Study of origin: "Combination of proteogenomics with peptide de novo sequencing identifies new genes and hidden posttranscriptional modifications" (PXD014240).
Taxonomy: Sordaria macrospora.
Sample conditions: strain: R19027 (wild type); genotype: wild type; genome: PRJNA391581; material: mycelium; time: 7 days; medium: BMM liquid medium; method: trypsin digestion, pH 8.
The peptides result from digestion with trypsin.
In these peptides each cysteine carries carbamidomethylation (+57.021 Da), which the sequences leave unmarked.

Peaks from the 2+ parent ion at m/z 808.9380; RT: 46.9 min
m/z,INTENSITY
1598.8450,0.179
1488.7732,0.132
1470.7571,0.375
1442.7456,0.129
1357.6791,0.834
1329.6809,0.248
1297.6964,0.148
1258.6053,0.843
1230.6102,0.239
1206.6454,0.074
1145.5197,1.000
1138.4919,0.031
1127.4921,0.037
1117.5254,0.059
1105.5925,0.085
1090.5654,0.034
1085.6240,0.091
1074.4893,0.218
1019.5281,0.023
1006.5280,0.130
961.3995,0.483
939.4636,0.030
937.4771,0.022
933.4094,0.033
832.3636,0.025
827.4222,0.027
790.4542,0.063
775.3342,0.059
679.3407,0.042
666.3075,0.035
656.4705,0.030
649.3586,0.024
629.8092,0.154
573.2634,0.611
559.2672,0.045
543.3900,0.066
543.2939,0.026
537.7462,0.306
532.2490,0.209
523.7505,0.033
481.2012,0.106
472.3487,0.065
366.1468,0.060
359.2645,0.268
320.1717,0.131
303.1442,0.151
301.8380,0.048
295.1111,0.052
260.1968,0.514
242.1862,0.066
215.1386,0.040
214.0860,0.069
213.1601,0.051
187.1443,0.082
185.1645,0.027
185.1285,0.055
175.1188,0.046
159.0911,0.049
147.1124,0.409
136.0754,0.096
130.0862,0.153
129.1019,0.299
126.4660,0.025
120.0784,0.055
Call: YRPDNEGEIAIVLK, very strong
Elemental formula: C72H117N19O23
Bonds covered: 10 of 13
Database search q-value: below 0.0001
Protein's organism: Sordaria macrospora
Neutral mass: 1615.861 Da
Order not fixed by the main ion series: Y1-R2, P3-D4, N5-E6
Labelled peaks:
147.1124,y1+
260.1968,y2+
359.2645,y3+
472.3487,y4+
543.3900,y5+
656.4705,y6+
1085.6240,y10+
1297.6964,y12+
649.3586,y12++
320.1717,b2+
532.2490,b4+
775.3342,b6+
832.3636,b7+
961.3995,b8+
481.2012,b8++
1074.4893,b9+
537.7462,b9++
1145.5197,b10+
573.2634,b10++
1258.6053,b11+
629.8092,b11++
1357.6791,b12+
679.3407,b12++
1470.7571,b13+
129.1019,y1-H2O+
130.0862,y1-NH3+
242.1862,y2-H2O+
303.1442,b2-NH3+
933.4094,a8+
1117.5254,a10+
1230.6102,a11+
1329.6809,a12+
185.1285,int(IA)
185.1645,int(IV-CO)
213.1601,int(IV)
136.0754,immonium Y
Likely also present: KGGPATVTDANLFLGR, charge 2, m/z 808.94; its peaks: y1+ 175.1188, y7+ 790.4542, b9+ 827.4222, y9+ 1006.5280, y10+ 1105.5925, y11+ 1206.6454, y15+ 1488.7732